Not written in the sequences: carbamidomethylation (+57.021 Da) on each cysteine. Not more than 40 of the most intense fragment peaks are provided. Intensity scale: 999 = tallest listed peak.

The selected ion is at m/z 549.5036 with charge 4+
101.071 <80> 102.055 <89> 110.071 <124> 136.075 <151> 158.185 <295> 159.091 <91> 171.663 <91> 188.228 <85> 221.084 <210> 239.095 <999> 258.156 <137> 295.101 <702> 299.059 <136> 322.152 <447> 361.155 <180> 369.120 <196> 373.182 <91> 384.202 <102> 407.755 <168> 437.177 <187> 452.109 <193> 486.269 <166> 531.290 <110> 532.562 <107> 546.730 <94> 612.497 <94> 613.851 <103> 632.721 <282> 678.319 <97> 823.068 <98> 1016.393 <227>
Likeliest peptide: HFVLDECDKMLEQLDM[Oxidation]R
Confidence in the match: 0.90
Could also be: nothing close
Modifications: oxidation on M16; Chemical formula: C92H147N25O31S3; Calculated mass: 2193.9857 Da; Precursor mass error: -0.2 ppm; Backbone bonds with an ion: 4 of 16; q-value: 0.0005; Protein: ATP-dependent RNA helicase DDX39A (DDX39A, O00148); Location: 191-207; Order not shown by the fragments: H1-V3, L4-E12, Q13-L14, M16-R17
Peak identities:
101.071 imm Q
102.055 imm E
110.071 imm H
258.156 y2-CH4SO
322.152 y2
373.182 y3-CH4SO
384.202 b3
437.177 y3
486.269 y4-CH4SO
678.319 y5

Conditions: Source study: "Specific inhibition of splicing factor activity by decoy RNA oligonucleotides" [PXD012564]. Species of origin: Homo sapiens. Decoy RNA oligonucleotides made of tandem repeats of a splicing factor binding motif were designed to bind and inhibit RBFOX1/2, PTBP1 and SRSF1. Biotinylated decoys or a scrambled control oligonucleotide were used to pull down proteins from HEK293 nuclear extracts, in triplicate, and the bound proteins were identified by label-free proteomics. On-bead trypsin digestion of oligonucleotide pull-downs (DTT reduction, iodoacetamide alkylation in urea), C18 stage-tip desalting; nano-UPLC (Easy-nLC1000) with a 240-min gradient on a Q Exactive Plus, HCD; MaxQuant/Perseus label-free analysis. Sample conditions: strain: HEK293; material: nuclear extract; extract: biotinylated RNA oligonucleotide pull-down. Protease: trypsin. Where isotope peaks gave a fragment's charge, it was converted to its singly charged m/z.